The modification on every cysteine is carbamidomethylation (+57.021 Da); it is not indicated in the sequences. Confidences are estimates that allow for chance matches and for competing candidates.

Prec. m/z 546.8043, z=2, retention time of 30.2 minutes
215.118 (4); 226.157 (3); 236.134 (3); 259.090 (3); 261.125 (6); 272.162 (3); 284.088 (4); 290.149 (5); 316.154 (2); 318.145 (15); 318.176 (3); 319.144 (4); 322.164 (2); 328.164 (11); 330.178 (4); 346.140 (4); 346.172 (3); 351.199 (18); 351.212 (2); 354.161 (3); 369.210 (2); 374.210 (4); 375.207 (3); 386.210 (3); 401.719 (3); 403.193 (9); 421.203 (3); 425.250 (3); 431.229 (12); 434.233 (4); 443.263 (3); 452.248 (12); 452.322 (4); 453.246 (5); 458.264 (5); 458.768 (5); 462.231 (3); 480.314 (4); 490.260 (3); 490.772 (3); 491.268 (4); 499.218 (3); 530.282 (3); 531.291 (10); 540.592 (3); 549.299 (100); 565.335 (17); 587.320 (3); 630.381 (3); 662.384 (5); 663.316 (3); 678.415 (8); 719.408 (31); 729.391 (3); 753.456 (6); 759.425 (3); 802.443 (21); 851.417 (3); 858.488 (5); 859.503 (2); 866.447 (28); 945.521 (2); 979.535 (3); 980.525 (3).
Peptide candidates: {"LLM(ox)GIPTFGK": "very high, 99%"}
PTMs: oxidation on M3
Chemical formula: C51H85N11O13S
Error: -9.9 ppm
Share of listed intensity explained: 68%
Bond coverage: 7 of 9
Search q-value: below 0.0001
Protein: Chitinase-3-like protein 1 (Chi3l1, Q61362)
Taxon: Mus musculus
Order not shown by the fragments: F8-K10
Ions assigned:
m/z 261.125: internal LM(ox)
m/z 318.145: internal LM(ox)G
m/z 328.164: internal PTF-H2O
m/z 346.172: internal PTF
m/z 351.199: y3
m/z 369.210: internal GIPT
m/z 374.210: b3
m/z 403.193: internal PTFG
m/z 431.229: b4
m/z 434.233: y4-H2O
m/z 452.248: y4
m/z 458.264: y9-CH4SO++
m/z 458.768: y9-CH4SO++ M+1
m/z 480.314: b5-CH4SO
m/z 490.260: y9++
m/z 531.291: y5-H2O
m/z 549.299: y5
m/z 662.384: y6
m/z 678.415: b7-CH4SO
m/z 719.408: y7
m/z 802.443: y8-CH4SO
m/z 866.447: y8
m/z 979.535: y9

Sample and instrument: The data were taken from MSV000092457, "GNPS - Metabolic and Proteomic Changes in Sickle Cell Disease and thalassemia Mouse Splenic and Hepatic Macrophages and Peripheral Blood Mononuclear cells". Organism: Mus musculus. Sample conditions: material: spleen macrophages; health: beta-thalassemia; genotype: Hbbth3/+ (heterozygous beta1/beta2 globin deletion). Cleavage enzyme: trypsin. Acquired on timsTOF Pro 2.